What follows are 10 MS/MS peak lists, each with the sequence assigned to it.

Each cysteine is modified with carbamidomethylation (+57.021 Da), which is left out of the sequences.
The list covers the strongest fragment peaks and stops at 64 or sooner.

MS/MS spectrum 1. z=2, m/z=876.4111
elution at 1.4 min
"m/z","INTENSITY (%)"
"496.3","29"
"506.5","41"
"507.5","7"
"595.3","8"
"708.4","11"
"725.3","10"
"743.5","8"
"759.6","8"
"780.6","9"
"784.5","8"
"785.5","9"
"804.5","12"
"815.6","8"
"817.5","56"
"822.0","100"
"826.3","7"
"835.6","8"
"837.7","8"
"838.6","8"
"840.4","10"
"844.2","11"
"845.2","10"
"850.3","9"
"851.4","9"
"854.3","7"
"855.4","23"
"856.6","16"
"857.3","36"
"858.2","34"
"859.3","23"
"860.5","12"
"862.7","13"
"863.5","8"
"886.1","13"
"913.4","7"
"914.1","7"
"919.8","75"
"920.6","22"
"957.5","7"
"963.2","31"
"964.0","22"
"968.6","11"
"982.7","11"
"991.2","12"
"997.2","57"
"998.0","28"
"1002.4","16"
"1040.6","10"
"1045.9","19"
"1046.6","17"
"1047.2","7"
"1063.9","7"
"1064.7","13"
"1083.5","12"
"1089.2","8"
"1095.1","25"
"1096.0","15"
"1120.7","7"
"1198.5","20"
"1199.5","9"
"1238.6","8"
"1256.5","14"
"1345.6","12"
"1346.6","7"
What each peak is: 496.3: y4; 595.3: y5 +V; 708.4: y6 +L; 855.4: y7 +M[+15.9949]; 968.6: y8 +L; 1083.5: y9 +D; 1198.5: y10 +D; 1345.6: y11 +F; 759.6: y13^2 +AT; 784.5: b7; 1256.5: b11; 1238.6: b11-18; 856.6: y7 iso1; 1199.5: y10 iso1; 1346.6: y11 iso1
Call: FSATFDDLM[+15.9949]LVDFSK [90%]
Matched intensity: 18%; Observed mass: 1750.808 Da

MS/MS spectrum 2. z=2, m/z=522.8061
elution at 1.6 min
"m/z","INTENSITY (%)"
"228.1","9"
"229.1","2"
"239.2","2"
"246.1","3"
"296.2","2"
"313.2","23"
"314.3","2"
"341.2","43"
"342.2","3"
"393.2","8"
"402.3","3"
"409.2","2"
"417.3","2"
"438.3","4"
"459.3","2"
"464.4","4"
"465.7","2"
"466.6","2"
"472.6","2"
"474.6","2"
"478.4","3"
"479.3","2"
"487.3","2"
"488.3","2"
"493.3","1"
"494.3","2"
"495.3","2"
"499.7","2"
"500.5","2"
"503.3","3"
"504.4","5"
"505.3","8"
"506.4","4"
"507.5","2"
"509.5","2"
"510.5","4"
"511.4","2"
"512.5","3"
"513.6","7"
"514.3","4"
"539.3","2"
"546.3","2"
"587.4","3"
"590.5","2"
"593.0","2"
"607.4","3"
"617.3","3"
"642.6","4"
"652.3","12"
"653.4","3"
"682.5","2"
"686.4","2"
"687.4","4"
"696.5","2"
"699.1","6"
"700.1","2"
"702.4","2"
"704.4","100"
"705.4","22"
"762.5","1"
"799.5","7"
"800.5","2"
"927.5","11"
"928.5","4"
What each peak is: 246.1: y2 +QV; 393.2: y3 +F; 607.4: y5 +TL; 704.4: y6 +P; 228.1: b3 +GLG; 341.2: b4 +L; 438.3: b5 +P; 539.3: b6 +T; 652.3: b7 +L; 927.5: b9 +FQ; 686.4: y6-18; 687.4: y6-17; 313.2: a4; 653.4: b7 iso1; 705.4: y6 iso1; 928.5: b9 iso1
Call: GLGLPTLFQV [99%]
Matched intensity: 66%; Observed mass: 1043.598 Da

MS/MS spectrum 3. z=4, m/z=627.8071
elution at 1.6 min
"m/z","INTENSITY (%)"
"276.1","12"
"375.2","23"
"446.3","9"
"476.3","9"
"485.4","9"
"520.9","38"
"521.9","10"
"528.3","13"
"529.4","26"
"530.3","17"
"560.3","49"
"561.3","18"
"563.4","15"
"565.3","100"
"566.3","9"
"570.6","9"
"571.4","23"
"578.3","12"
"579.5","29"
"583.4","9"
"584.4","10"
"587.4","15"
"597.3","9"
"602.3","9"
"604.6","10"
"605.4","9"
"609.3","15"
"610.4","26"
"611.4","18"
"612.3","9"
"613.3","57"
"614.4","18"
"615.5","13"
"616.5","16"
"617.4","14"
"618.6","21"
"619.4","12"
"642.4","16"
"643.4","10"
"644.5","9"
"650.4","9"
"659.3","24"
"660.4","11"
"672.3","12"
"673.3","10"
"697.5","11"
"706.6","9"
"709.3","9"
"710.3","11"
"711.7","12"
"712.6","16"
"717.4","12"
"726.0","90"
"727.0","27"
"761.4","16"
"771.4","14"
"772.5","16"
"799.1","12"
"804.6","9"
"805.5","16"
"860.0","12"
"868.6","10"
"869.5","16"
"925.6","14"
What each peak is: 276.1: y2 +TR; 375.2: y3 +V; 446.3: y4 +A; 560.3: y5 +N; 659.3: y6 +V; 772.5: y7 +I; 697.5: y12^2; 726.0: y13^2 +G; 761.4: y14^2 +A; 672.3: b7; 771.4: b8 +V; 925.6: b18^2; 561.3: y5 iso1; 660.4: y6 iso1
Call: VDVGSTLVESAGETM[+15.9949]DEIVNAVTR [99%]
Matched intensity: 28%; Observed mass: 2507.199 Da

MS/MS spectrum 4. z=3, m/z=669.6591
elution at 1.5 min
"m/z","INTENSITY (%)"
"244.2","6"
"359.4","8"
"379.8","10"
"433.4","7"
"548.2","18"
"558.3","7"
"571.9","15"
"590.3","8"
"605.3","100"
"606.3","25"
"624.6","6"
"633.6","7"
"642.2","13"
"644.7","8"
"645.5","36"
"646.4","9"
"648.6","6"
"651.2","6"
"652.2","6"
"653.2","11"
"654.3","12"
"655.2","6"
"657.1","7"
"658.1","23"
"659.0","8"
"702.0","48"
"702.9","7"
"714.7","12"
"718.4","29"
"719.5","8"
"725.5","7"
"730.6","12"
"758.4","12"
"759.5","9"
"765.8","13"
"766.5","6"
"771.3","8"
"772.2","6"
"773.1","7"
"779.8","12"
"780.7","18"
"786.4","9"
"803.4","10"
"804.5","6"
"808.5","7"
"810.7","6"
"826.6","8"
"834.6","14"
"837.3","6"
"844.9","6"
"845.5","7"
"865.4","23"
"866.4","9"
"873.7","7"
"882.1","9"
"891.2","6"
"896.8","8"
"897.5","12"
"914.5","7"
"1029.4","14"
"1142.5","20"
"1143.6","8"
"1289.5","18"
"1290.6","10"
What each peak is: 244.2: y2 +PK; 548.2: y5 +CSG; 605.3: y6 +G; 718.4: y7 +L; 865.4: y8 +F; 433.4: y8^2; 725.5: y14^2; 896.8: y17^2 +DEV; 558.3: b5; 786.4: b7 +ID; 914.5: b9 +GA; 1029.4: b10 +D; 1142.5: b11 +I; 571.9: b11^2; 1289.5: b12 +F; 645.5: b12^2; 702.0: b13^2 +L; 730.6: b14^2 +G; 653.2: b6-18; 844.9: b16-18^2; 606.3: y6 iso1; 719.5: y7 iso1; 866.4: y8 iso1; 1143.6: b11 iso1; 1290.6: b12 iso1
Call: TLDEVIDGADIFLGCSGPK [95%]
Matched intensity: 57%; Observed mass: 2005.955 Da

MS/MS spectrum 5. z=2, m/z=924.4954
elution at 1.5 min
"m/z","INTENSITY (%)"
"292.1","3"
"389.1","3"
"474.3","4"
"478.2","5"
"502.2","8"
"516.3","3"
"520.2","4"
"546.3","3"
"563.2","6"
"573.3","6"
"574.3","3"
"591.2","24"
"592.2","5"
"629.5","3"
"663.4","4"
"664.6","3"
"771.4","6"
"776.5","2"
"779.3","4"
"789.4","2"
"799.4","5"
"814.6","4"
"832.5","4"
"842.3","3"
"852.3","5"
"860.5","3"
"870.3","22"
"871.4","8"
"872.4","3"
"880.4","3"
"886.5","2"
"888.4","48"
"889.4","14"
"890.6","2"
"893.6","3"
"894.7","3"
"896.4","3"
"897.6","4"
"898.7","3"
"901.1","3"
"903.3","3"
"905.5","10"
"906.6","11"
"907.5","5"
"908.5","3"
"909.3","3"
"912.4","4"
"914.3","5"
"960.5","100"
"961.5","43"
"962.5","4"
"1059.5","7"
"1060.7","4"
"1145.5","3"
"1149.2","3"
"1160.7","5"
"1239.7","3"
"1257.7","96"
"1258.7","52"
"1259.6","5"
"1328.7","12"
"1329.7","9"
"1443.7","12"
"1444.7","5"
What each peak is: 516.3: y4; 663.4: y5 +F; 776.5: y6 +L; 960.5: y8 +PS; 1059.5: y9 +V; 1160.7: y10 +T; 1257.7: y11 +P; 629.5: y11^2; 1328.7: y12 +A; 1443.7: y13 +D; 292.1: b3 +GYA; 520.2: b5 +LD; 591.2: b6 +A; 789.4: b8 +PT; 888.4: b9 +V; 1239.7: y11-18; 502.2: b5-18; 573.3: b6-18; 771.4: b8-18; 870.3: b9-18; 563.2: a6; 574.3: b6-18 iso1; 592.2: b6 iso1; 871.4: b9-18 iso1; 889.4: b9 iso1; 961.5: y8 iso1; 1060.7: y9 iso1; 1258.7: y11 iso1; 1329.7: y12 iso1; 1444.7: y13 iso1
Call: GYALDAPTVPSLFEIVR [99%]
Matched intensity: 79%; Observed mass: 1846.976 Da

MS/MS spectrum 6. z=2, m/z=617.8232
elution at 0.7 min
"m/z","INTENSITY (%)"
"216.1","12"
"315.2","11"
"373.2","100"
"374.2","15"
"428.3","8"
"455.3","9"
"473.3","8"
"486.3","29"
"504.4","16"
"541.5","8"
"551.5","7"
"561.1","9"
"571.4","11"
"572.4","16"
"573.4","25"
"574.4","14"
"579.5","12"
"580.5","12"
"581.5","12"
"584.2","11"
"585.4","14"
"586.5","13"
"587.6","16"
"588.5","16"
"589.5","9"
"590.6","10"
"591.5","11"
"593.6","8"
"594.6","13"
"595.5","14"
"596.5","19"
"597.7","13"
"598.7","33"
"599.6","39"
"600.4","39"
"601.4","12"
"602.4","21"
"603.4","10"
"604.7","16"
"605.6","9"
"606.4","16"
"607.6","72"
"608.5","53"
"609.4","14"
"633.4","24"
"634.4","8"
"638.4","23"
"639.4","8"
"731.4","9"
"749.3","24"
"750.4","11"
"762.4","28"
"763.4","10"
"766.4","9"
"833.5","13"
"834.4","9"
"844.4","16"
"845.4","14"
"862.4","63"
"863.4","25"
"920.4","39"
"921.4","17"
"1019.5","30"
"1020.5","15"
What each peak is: 373.2: y3 +PTR; 486.3: y4 +I; 633.4: y5 +F; 762.4: y6 +E; 833.5: y7 +A; 920.4: y8 +S; 1019.5: y9 +V; 216.1: b2 +SQ; 315.2: b3 +V; 473.3: b5 +SA; 602.4: b6 +E; 749.3: b7 +F; 862.4: b8 +I; 455.3: b5-18; 584.2: b6-18; 731.4: b7-18; 844.4: b8-18; 374.2: y3 iso1; 603.4: b6 iso1; 634.4: y5 iso1; 750.4: b7 iso1; 763.4: y6 iso1; 863.4: b8 iso1; 921.4: y8 iso1; 1020.5: y9 iso1
Call: SQVSAEFIPTR [99%]
Matched intensity: 45%; Observed mass: 1233.632 Da

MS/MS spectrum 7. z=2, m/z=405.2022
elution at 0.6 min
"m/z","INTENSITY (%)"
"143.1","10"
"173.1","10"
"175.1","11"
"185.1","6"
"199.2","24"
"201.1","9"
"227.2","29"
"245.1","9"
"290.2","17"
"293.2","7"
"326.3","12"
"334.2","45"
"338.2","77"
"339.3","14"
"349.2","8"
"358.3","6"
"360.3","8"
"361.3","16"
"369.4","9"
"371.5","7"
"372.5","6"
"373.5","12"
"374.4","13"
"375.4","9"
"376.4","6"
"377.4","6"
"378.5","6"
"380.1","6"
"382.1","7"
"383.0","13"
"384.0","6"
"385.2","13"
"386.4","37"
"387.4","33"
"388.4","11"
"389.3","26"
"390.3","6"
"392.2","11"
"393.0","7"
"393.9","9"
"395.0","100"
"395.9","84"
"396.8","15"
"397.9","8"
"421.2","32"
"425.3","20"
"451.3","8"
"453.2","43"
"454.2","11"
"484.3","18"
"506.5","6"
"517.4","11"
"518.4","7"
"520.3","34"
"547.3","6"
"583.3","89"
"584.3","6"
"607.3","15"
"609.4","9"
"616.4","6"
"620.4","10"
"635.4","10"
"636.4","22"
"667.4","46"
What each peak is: 175.1: y1 +R; 421.2: y3 +MD; 520.3: y4 +V; 667.4: y5 +F; 334.2: y5^2; 143.1: b2 +AA; 389.3: b4 +FV; 635.4: b6 +MD; 290.2: y2 or b3; 390.3: b4 iso1
Call: AAFVMDR [99%]
Matched intensity: 20%; Observed mass: 808.390 Da

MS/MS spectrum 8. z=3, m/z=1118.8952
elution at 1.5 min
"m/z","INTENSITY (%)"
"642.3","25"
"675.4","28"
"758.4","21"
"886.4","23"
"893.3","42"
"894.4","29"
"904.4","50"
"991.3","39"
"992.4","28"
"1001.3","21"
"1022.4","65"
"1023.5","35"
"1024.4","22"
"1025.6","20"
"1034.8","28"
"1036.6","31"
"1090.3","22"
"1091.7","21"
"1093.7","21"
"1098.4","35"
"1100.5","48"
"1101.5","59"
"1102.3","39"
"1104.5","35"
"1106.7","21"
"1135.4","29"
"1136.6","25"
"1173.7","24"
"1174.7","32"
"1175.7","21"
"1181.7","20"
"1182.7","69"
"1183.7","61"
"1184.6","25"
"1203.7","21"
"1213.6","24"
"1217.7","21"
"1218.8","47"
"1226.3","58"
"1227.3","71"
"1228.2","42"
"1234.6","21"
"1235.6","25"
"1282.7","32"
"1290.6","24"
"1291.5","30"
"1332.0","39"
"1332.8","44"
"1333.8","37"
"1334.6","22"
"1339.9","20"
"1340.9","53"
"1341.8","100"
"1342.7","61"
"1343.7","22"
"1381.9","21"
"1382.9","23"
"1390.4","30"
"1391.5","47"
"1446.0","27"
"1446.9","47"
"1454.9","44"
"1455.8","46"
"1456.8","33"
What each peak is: 642.3: y6; 1022.4: y10; 1182.7: y23^2; 1226.3: y24^2 +S; 1290.6: y25^2 +Q; 1340.9: y26^2 +T; 1390.4: y27^2 +V; 1454.9: y28^2 +E; 675.4: b6; 904.4: b8 +TQ; 991.3: b9 +S; 1101.5: b21^2; 1173.7: y23-18^2; 886.4: b8-18; 992.4: b9 iso1; 1023.5: y10 iso1
Call: FSLVEVTQSPSLLLQGMVGSQMPIAVSHGEGR [90%]
Matched intensity: 29%; Observed mass: 3353.664 Da

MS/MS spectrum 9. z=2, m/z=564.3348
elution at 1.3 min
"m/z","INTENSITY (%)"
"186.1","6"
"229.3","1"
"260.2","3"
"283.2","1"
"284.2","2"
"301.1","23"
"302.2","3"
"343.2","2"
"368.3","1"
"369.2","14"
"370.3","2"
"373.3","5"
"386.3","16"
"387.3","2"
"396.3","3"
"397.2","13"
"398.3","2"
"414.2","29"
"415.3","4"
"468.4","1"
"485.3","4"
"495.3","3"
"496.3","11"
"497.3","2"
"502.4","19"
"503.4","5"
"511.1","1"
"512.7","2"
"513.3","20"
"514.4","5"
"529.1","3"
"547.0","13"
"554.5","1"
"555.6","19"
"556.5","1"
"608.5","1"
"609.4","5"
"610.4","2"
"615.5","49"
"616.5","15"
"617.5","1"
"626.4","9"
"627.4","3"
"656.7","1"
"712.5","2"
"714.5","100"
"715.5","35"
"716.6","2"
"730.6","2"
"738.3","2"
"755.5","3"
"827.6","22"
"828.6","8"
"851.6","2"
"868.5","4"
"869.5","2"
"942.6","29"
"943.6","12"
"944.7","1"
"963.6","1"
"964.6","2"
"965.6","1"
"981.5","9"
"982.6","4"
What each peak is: 260.2: y2 +LK; 373.3: y3 +L; 502.4: y4 +E; 615.5: y5 +I; 714.5: y6 +V; 827.6: y7 +I; 942.6: y8 +D; 529.1: y9^2 +N; 186.1: b2 +AN; 301.1: b3 +D; 414.2: b4 +I; 513.3: b5 +V; 626.4: b6 +I; 755.5: b7 +E; 868.5: b8 +L; 981.5: b9 +L; 396.3: b4-18; 397.2: b4-17; 495.3: b5-18; 496.3: b5-17; 609.4: b6-17; 738.3: b7-17; 964.6: b9-17; 386.3: a4; 555.6: parent-18^2; 398.3: b4-17 iso1; 415.3: b4 iso1; 497.3: b5-17 iso1; 503.4: y4 iso1; 514.4: b5 iso1; 610.4: b6-17 iso1; 616.5: y5 iso1; 627.4: b6 iso1; 715.5: y6 iso1; 828.6: y7 iso1; 869.5: b8 iso1; 943.6: y8 iso1; 965.6: b9-17 iso1; 982.6: b9 iso1
Call: ANDIVIELLK [99%]
Matched intensity: 89%; Observed mass: 1126.655 Da

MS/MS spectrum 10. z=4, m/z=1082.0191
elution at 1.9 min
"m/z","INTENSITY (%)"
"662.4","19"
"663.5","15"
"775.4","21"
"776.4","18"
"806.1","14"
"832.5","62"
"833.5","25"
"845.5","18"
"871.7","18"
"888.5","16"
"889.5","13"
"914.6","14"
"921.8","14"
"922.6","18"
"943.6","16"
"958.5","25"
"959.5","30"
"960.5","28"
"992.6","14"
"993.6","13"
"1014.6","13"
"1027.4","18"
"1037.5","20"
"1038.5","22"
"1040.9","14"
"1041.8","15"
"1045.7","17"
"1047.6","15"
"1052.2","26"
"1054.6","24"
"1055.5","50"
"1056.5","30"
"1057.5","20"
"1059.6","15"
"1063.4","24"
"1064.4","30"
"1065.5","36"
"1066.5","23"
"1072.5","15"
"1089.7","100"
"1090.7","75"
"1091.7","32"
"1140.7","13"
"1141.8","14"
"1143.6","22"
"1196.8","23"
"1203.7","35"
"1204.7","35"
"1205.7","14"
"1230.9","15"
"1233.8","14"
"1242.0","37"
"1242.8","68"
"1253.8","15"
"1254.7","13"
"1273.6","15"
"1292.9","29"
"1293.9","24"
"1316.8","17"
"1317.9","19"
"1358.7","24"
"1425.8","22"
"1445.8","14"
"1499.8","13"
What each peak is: 832.5: y8; 1499.8: y13; 1242.0: y22^2; 1292.9: y23^2 +T; 914.6: b9; 1027.4: b10 +L; 1140.7: b11 +I; 1253.8: b12 +L; 1196.8: b22^2; 833.5: y8 iso1; 1254.7: b12 iso1
Call: QASVFAPNVLILDQNMTPSAFFPSSYFTYQQPGVMSADR [90%]
Matched intensity: 17%; Observed mass: 4324.047 Da

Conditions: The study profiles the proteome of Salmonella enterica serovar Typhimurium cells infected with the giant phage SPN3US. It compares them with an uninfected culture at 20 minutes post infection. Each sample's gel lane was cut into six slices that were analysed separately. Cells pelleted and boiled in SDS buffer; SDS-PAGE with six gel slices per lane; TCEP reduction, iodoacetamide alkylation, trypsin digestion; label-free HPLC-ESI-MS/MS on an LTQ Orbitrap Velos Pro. Proteolytic enzyme: trypsin. Data acquired on LTQ Orbitrap Velos. The fragment scans are low resolution (about ±0.5 m/z).